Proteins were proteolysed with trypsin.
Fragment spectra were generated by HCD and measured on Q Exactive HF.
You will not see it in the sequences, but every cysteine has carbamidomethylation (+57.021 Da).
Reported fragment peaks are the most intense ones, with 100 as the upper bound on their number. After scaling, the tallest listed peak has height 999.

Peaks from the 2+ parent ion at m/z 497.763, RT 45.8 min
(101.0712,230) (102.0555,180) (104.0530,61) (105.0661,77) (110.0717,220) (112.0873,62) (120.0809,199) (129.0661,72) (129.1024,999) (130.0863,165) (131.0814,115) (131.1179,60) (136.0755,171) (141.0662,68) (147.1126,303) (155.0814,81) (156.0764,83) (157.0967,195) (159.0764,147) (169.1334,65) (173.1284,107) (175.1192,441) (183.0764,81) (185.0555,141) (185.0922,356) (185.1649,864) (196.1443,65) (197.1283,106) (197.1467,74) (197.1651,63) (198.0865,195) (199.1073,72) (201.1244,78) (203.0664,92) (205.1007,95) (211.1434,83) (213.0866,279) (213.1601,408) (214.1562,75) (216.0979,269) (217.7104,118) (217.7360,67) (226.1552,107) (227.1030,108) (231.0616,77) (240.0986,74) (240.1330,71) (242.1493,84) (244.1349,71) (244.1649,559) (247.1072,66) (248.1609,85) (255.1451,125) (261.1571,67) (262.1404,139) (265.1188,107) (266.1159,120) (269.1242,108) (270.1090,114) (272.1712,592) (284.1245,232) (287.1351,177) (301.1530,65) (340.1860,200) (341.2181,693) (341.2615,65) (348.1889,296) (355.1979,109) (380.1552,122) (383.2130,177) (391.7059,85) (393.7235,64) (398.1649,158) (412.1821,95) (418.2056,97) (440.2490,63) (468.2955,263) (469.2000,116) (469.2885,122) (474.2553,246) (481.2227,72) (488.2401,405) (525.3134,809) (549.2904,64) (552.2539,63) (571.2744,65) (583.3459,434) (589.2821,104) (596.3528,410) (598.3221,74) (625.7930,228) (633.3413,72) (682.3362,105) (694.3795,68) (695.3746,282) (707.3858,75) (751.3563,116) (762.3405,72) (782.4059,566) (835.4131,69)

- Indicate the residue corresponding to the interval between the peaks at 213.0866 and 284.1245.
  The distance between the peaks is 71.0379, which fits the residue mass of alanine (A), 71.0371.

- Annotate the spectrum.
  y1 147.1126
y2 244.1649
y5 583.3459
y8++ 440.2490
b2 213.0866
b3 284.1245
b4 412.1821
b7 751.3563
y1-H2O 129.1024
y1-NH3 130.0863
y2-H2O 226.1552
y3-H2O 355.1979
y6-NH3 694.3795
y7-NH3++ 383.2130
b3-H2O 266.1159
a2 185.0922
imm. Q 101.0712
imm. E 102.0555

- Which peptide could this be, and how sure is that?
  DPAQPLEPK
Assignment confidence: confident
Likely interfering peptide: LVSPEQPPK/2 at m/z 497.78, with b2 213.1601, y3 341.2181, y5 598.3221, y6 695.3746, y7 782.4059